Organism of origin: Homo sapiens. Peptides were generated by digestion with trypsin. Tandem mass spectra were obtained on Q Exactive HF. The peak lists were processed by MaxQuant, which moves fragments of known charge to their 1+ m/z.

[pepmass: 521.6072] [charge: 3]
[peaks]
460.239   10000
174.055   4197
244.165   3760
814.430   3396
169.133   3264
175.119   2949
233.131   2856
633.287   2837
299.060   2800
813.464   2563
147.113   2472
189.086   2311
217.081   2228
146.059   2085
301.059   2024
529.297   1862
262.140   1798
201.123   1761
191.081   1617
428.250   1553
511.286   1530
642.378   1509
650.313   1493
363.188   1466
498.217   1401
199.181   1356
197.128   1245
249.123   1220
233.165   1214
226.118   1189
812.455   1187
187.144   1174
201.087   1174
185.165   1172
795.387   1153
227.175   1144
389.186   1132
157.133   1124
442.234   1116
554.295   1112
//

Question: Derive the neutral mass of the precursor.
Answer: Taking the proton mass 1.00728 off the m/z and then multiplying by 3 gives 1561.800 Da.

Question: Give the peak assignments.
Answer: 147.113 y1, 262.140 y2, 363.188 y3, 428.250 b4, 442.234 y4-H2O, 460.239 y4, 511.286 b5-H2O, 529.297 b5, 633.287 y5-NH3, 642.378 b6, 650.313 y5, 814.430 b8

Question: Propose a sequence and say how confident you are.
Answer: KAEVTLDGVW(kyn)PTDK - 90%

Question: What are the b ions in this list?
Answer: b4, b5, b6 and b8.

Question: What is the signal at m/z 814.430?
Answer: m/z: 814.430 | Ion: b8 | Description: the first 8 residues (KAEVTLDG), charge 1+

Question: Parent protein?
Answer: Nuclear pore complex protein Nup98-Nup96 (NUP98, P52948), residues 818 to 831.